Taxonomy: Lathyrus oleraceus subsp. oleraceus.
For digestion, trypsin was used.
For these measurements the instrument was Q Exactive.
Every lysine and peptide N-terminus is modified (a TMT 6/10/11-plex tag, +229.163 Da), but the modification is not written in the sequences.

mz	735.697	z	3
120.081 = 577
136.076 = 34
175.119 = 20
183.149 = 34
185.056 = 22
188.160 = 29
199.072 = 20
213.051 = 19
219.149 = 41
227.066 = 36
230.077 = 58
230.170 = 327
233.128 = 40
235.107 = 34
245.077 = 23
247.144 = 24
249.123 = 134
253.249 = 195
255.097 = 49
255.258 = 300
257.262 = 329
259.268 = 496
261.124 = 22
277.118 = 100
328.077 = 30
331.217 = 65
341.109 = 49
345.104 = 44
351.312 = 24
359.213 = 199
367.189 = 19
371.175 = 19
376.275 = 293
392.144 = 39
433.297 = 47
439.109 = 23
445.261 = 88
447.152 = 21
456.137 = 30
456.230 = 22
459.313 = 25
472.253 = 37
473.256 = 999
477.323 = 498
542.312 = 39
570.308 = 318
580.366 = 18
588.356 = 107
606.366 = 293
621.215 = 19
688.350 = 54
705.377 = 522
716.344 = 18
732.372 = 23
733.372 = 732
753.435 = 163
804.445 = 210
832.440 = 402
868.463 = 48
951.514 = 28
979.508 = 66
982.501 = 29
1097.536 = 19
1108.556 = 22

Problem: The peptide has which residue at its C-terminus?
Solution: Lysine, i.e. K.

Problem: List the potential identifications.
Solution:
1. ENPYVFEDNDFETK - 99%

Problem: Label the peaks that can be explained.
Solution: 120.081 = imm(F); 136.076 = imm(Y); 219.149 = internal VF-CO; 227.066 = internal ED-H2O; 230.077 = internal DN; 230.170 = intact tag; 233.128 = internal PY-CO; 245.077 = internal ED; 247.144 = internal VF; 249.123 = internal FE-CO; 261.124 = internal PY; 277.118 = internal FE; 331.217 = a1; 345.104 = internal DND; 359.213 = b1; 376.275 = y1; 392.144 = internal FED; 445.261 = a2; 456.230 = b2-NH3; 459.313 = y2-H2O; 473.256 = b2; 477.323 = y2; 542.312 = a3; 570.308 = b3; 588.356 = y3-H2O; 606.366 = y3; 705.377 = a4; 716.344 = b4-NH3; 733.372 = b4; 753.435 = y4; 804.445 = a5; 832.440 = b5; 868.463 = y5; 951.514 = a6; 979.508 = b6; 982.501 = y6; 1097.536 = y7; 1108.556 = b7

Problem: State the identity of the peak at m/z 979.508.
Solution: You are looking at b6 at m/z 979.508, which corresponds to the first 6 residues (ENPYVF), charge 1+.

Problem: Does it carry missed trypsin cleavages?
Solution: There are none.

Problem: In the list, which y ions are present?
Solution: y1, y2, y3, y4, y5, y6 and y7.

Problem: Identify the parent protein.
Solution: p54 protein (p54, O49927, Pisum sativum), residues 88 to 101.